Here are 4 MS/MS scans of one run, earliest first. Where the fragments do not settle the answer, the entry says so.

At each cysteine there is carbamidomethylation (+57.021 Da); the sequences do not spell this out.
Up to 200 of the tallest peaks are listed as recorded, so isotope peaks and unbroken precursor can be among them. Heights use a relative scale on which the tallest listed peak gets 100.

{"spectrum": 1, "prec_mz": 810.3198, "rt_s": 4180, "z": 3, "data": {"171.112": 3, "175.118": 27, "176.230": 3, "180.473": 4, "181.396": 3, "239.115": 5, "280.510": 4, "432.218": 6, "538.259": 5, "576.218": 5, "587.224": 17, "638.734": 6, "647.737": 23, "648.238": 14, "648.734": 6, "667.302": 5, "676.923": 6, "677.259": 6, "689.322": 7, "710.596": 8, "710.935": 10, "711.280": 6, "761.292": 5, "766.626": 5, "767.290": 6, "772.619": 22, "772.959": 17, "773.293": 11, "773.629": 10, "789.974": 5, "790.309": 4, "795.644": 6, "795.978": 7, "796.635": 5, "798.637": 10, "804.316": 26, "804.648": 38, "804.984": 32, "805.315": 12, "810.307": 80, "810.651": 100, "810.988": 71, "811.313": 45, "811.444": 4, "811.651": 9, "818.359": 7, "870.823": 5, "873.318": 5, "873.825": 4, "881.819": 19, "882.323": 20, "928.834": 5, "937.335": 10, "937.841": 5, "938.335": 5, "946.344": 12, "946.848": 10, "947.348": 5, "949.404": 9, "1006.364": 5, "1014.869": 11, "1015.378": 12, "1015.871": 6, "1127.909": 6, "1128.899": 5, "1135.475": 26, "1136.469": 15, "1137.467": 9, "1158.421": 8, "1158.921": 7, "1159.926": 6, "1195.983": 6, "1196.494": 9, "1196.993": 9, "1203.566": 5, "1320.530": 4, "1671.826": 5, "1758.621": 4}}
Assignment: IGETHEGASQMDWMEQEQER with a calcium ion in place of two protons (+37.947 Da) (unlocalised)
Probability correct: 90%
Annotation:
- b2+, 171.112
- y1+, 175.118
- int. TH, 239.115
- y3+, 432.218
- b5+, 538.259
- b12-H2O++, 638.734
- b12++, 647.737
- b12++ 13C, 648.238
- b6+, 667.302
- y5+, 689.322
- y17+++, 710.596
- y17+++ 13C, 710.935
- y19+++, 772.619
- y19+++ 13C, 772.959
- y19+++ 13C2, 773.293
- y19+++ 13C3, 773.629
- parent-H2O+++, 804.316
- parent-H2O+++ 13C, 804.648
- parent-H2O+++ 13C2, 804.984
- parent-H2O+++ 13C3, 805.315
- y6+, 818.359
- b15++, 870.823
- y14-NH3++, 873.318
- y14-NH3++ 13C, 873.825
- y14++, 881.819
- y14++ 13C, 882.323
- y15-H2O++, 937.335
- y15-H2O++ 13C, 937.841
- y15-H2O++ 13C2, 938.335
- y15++, 946.344
- y15++ 13C, 946.848
- y15++ 13C2, 947.348
- y7+, 949.404
- y16-NH3++, 1006.364
- y16++, 1014.869
- y16++ 13C, 1015.378
- y16++ 13C2, 1015.871
- b19++, 1127.909
- y8+, 1135.475
- y8+ 13C, 1136.469
- y8+ 13C2, 1137.467
- y19++, 1158.421
- y19++ 13C, 1158.921

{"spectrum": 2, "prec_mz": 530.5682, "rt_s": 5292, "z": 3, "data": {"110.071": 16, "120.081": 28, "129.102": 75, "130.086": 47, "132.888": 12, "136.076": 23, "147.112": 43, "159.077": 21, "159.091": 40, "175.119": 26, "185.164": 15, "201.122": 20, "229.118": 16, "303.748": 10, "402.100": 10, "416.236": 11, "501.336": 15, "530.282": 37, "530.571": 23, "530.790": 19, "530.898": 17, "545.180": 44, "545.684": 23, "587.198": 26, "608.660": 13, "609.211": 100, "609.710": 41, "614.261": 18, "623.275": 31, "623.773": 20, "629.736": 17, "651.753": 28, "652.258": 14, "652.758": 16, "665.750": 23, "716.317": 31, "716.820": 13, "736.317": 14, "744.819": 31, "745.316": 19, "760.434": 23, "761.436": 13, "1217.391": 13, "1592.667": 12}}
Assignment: TGWGNEQYDQLIK plus a calcium ion in place of two protons (+37.947 Da), site not determined
Probability correct: 40%
Annotation:
- y1-H2O+, 129.102
- y1-NH3+, 130.086
- Imm-Y, 136.076
- y1+, 147.112
- b2+, 159.077
- Imm-W, 159.091
- y4+, 501.336
- parent+++, 530.571
- y10-H2O++, 614.261
- y10++, 623.275
- y10++ 13C, 623.773
- y11++, 716.317
- y11++ 13C, 716.820
- y12-NH3++, 736.317
- y12++, 744.819
- y12++ 13C, 745.316

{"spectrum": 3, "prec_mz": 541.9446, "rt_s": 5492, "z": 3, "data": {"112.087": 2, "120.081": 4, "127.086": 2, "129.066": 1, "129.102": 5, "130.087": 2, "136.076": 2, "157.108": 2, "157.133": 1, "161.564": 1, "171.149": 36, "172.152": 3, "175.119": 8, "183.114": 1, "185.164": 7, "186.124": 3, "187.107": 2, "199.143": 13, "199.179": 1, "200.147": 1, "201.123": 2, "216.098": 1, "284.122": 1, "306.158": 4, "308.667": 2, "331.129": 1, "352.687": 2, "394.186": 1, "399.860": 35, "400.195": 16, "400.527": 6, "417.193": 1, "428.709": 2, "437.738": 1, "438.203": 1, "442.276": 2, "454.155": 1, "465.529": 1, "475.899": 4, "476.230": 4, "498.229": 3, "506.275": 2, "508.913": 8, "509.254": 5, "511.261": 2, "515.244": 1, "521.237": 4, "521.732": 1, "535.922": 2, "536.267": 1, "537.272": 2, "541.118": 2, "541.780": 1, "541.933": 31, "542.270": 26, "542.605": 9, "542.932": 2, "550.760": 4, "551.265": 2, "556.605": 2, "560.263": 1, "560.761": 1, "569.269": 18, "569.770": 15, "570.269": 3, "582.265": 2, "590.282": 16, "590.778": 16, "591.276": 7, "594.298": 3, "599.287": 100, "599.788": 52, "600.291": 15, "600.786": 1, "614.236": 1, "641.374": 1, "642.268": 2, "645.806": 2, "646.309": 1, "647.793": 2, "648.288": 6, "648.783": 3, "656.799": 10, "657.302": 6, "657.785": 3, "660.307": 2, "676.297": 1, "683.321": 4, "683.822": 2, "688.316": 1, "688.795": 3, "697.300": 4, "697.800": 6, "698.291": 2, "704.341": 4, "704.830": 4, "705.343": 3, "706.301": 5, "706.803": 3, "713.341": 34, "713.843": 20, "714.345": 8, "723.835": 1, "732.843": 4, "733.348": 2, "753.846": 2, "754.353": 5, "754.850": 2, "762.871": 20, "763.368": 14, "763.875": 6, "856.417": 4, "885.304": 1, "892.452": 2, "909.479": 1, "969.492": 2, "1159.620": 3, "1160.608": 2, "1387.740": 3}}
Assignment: none found

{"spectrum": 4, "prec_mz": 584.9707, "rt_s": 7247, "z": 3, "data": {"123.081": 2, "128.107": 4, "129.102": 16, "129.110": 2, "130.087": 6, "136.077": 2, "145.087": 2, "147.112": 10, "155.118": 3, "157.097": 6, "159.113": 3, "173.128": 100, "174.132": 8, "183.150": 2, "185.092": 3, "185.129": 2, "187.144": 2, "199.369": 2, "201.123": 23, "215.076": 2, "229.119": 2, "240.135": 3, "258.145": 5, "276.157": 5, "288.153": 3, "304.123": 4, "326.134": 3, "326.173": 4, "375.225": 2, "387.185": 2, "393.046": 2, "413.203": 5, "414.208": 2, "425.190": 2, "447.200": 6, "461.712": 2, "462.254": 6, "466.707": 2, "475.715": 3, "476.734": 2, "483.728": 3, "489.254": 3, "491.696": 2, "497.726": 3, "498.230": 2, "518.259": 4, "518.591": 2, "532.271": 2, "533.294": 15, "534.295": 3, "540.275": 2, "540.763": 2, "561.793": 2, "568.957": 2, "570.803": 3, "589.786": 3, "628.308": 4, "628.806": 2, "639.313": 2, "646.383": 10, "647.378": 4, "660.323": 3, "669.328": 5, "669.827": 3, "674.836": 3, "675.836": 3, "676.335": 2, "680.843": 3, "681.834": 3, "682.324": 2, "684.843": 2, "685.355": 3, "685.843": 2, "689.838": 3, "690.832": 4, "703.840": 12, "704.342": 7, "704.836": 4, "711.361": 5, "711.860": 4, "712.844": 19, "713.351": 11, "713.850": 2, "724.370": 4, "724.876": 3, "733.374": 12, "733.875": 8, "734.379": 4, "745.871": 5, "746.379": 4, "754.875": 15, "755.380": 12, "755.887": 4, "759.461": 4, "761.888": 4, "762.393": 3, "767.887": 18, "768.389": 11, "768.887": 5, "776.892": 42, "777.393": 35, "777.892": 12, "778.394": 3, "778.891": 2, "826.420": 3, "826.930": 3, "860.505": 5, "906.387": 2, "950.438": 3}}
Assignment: TVSPLDIETIIASVEK with a calcium ion in place of two protons (+37.947 Da); the site is not settled
Probability correct: 90%
Annotation:
- y1-H2O+, 129.102
- y1-NH3+, 130.087
- y1+, 147.112
- int. SP-CO, 157.097
- a2+, 173.128
- a2+ 13C, 174.132
- int. SP, 185.092
- int. IA, 185.129
- b2+, 201.123
- int. LD, 229.119
- y2-H2O+, 258.145
- y2+, 276.157
- b3+, 288.153
- int. PLD, 326.173
- y3+, 375.225
- int. ASVE, 387.185
- int. SPLD, 413.203
- int. SPLD 13C, 414.208
- y4+, 462.254
- y13+++, 489.254
- y5+, 533.294
- y5+ 13C, 534.295
- y10-H2O++, 561.793
- y10++, 570.803
- y11++, 628.308
- y11++ 13C, 628.806
- y6+, 646.383
- y12-H2O++, 675.836
- y12-H2O++ 13C, 676.335
- y12++, 684.843
- y13-H2O++, 724.370
- y13-H2O++ 13C, 724.876
- y13++, 733.374
- y13++ 13C, 733.875
- y13++ 13C2, 734.379
- y7+, 759.461
- y14-H2O++, 767.887
- y14-H2O++ 13C, 768.389
- y14-H2O++ 13C2, 768.887
- y14++, 776.892
- y14++ 13C, 777.393
- y14++ 13C2, 777.892
- y14++ 13C3, 778.394
- y15++, 826.420
- y8+, 860.505

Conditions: This one is from Bacillus atrophaeus ATCC 9372. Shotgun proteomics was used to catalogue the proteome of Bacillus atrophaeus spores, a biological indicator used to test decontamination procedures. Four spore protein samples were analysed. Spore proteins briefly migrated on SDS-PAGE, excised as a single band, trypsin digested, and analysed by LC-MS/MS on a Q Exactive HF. The sample: strain: ATCC 9372; material: spores; extract: SDS-PAGE single band, trypsin digest. Proteolysis: trypsin. Mass spectrometer: Q Exactive HF.